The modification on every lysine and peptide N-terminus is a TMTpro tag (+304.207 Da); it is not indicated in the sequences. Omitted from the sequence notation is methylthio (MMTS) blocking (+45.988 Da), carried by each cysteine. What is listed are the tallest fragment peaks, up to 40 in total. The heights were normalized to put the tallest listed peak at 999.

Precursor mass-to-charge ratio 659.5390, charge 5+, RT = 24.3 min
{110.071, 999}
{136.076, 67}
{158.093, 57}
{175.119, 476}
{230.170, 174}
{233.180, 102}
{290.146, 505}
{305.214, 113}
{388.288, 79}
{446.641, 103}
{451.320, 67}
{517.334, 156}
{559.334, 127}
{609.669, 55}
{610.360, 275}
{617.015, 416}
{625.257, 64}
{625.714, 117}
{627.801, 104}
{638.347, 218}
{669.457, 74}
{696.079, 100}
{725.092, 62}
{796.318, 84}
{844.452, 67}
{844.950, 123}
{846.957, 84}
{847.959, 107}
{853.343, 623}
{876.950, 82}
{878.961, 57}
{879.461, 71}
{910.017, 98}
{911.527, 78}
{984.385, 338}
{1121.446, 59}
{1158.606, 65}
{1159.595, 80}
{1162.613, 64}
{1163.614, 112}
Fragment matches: 175.12 y(1) +R, 290.15 y(2) +D, 625.26 y(5) +YGD, 796.32 y(7) +GN, 853.34 y(8) +G, 984.39 y(9) +M, 1121.45 y(10) +H, 669.46 b(4)²⁺, 446.64 b(4)³⁺, 517.33 b(6)³⁺ +PD, 625.71 b(11)³⁺, 696.08 b(14)³⁺ +PGG, 725.09 b(15)³⁺ +S, 158.09 y(1)-NH3, 110.07 imm H, 136.08 imm Y, 305.21 intact tag
Sequence: KAPKPDGPGGGPGGSHMGGNYGDDR
Reliability: 0.90
Molecular formula: C122[13C]21H224N36[15N]6O44S
Calculated mass: 3292.6829 Da
Cleavages seen: 11 of 24
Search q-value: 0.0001
Source protein: RNA-binding protein FUS (FUS, P35637)
Taxon: Homo sapiens
Observed mass: 3292.659 Da
Specificity: one end was not made by the enzyme

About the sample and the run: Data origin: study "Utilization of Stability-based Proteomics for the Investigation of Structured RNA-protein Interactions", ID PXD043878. The sample derives from Homo sapiens. Sample details: strain: LNCaP; material: nuclear lysate. The digest was prepared with trypsin. Spectra were acquired by HCD fragmentation; the instrument was Orbitrap Exploris 480.